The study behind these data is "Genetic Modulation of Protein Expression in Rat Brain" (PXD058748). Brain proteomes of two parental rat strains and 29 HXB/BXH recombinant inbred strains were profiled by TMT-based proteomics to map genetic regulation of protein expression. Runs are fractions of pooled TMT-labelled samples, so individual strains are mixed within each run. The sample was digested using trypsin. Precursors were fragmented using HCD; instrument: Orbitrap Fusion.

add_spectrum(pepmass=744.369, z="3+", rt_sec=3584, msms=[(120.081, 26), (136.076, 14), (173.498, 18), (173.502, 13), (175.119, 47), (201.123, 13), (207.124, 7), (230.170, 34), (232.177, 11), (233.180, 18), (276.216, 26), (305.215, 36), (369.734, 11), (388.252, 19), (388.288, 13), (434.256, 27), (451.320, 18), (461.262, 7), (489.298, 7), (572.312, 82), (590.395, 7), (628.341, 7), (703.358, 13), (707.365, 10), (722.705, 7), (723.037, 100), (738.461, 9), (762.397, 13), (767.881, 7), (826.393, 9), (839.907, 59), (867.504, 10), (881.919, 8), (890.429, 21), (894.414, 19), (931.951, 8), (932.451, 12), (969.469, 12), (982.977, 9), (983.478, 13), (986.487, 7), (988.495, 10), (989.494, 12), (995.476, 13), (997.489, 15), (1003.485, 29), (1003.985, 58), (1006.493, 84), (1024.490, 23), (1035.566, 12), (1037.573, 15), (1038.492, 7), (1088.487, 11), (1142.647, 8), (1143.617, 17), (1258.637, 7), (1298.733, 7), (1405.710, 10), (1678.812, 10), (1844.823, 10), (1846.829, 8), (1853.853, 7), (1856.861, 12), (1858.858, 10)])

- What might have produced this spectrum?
  (+304.21)-M(+15.99)TGSEFDFEEMK(+304.21)R
Estimated confidence: 0.99
Also possible: none in contention

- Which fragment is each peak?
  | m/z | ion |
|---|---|
| 723.037 | prec-CH4SO^3 |
| 572.312 | y6^2 |
| 839.907 | y11^2 |
| 175.119 | y1 |
| 305.215 | tag ion |
| 434.256 | y4^2 |
| 120.081 | immonium F |
| 1024.490 | b7-CH4SO |
| 890.429 | y12^2 |
| 1143.617 | y6 |
| 703.358 | y8^2 |
| 762.397 | b5-CH4SO |
| 1088.487 | b7 |
| 369.734 | y3^2 |
| 1678.812 | y11 |
| 1405.710 | y8 |
| 867.504 | y4 |
| 826.393 | b5 |
| 738.461 | y3 |
| 881.919 | y12-NH3^2 |
| 489.298 | b2-CH4SO |
| 590.395 | y2-NH3 |
| 1258.637 | y7 |
| 767.881 | y9^2 |